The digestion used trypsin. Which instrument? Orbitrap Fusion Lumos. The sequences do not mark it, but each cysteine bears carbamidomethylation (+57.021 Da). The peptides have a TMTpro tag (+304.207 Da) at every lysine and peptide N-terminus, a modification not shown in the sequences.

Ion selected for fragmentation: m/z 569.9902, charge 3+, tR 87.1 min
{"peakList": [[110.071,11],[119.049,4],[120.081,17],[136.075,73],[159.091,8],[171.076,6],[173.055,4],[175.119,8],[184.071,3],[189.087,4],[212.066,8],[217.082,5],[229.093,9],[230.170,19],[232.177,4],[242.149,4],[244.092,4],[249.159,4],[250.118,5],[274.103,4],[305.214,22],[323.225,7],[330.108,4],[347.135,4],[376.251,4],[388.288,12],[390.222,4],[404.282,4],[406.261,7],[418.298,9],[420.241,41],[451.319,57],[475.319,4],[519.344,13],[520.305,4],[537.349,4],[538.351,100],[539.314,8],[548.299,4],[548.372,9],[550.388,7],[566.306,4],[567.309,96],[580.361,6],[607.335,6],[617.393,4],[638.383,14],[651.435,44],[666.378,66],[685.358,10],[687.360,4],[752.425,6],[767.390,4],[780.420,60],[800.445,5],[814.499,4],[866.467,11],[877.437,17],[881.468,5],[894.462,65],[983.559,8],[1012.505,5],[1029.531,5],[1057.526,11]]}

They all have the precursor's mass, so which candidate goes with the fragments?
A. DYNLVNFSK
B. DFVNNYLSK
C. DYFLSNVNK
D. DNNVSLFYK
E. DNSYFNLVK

B, sequence DFVNNYLSK. Compare the matched b and y ions: 3 for A, 10 for B, 2 for C, 2 for D and 3 for E.

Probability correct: 0.99
Assignments: {"120.081": "F immonium", "136.075": "Y immonium", "229.093": "NN internal", "305.214": "whole tag", "420.241": "b1+", "451.319": "y1+", "538.351": "y2+", "539.314": "a2+", "567.309": "b2+", "638.383": "a3+", "651.435": "y3+", "666.378": "b3+", "752.425": "a4+", "780.420": "b4+", "814.499": "y4+", "866.467": "a5+", "877.437": "b5-NH3+", "894.462": "b5+", "1029.531": "a6+", "1057.526": "b6+"}